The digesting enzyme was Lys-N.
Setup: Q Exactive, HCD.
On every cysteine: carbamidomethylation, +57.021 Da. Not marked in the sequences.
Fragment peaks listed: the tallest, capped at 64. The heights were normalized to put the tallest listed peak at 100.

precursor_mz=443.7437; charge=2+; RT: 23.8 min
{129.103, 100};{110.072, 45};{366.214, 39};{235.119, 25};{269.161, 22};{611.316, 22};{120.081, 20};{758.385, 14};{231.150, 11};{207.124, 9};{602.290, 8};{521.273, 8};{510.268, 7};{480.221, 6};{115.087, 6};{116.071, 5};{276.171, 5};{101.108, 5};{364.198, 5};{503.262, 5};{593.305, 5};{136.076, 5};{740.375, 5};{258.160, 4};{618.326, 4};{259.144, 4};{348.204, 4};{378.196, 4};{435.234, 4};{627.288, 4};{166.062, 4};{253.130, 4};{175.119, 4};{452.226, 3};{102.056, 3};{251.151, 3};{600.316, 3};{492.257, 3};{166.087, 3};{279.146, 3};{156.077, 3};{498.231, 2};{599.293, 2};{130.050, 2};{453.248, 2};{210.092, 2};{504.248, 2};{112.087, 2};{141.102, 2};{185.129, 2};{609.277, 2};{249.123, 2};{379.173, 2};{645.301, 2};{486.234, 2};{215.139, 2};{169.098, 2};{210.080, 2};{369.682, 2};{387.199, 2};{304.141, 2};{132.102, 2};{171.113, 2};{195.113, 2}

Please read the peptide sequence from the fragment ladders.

The precursor is at m/z 443.7437, its charge is 2+, and its neutral mass is 885.473 Da.

The y series goes from the C-terminus, and its starting value is water plus a proton (19.018):
y1 132.102: +113.084 = L/I
y2 269.161: +137.059 = H
y3 366.214: +97.053 = P
y4 453.248: +87.034 = S
y5 510.268: +57.020 = G
y6 611.316: +101.048 = T
y7 758.385: +147.069 = F
Remainder from the last y ion to MH+: 128.10 = K

b ladder (N-terminus first), start = proton (1.007):
b2 276.171: +275.164 = maybe F + K; order not shown
b? 521.273: +245.102 = maybe M + N; order not shown
b? 618.326: +97.053 = P
From the end of the b ladder to the whole peptide (MH+, less water): 250.14 = maybe H + L/I; order not shown

The peptide assignment is KFTGSPHL, for which the calculated mass is 885.471 Da. Caveat: nothing in these steps tells L from I.

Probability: 0.99
Labelled peaks: 110.07 H immonium | 366.21 y_3 | 235.12 internal PH | 269.16 y_2 | 611.32 y_6 | 120.08 F immonium | 758.39 y_7 | 207.12 internal PH-CO | 521.27 b_5 | 510.27 y_5 | 276.17 b_2 | 101.11 a_1 | 503.26 b_5-H2O | 593.31 y_6-H2O | 740.38 y_7-H2O | 258.16 b_2-H2O | 618.33 b_6 | 259.14 b_2-NH3 | 348.20 y_3-H2O | 378.20 b_7^2+ | 435.23 precursor-NH3^2+ | 251.15 y_2-H2O | 600.32 b_6-H2O | 492.26 y_5-H2O | 453.25 y_4 | 504.25 b_5-NH3 | 249.12 internal FT | 379.17 internal GSPH | 369.68 b_7-NH3^2+ | 132.10 y_1